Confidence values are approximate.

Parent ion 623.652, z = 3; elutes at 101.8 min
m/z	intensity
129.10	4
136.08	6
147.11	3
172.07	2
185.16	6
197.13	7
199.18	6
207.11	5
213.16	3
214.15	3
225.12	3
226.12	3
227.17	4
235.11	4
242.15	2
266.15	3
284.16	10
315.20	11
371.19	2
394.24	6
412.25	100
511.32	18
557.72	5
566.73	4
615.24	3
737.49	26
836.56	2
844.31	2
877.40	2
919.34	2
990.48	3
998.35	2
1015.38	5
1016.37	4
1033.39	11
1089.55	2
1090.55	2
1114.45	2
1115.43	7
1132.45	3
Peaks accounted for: no ion series assigned
ID: no reliable match
Neutral mass: 1867.934 Da

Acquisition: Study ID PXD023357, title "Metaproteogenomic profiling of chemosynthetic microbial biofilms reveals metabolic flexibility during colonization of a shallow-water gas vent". Protease: trypsin.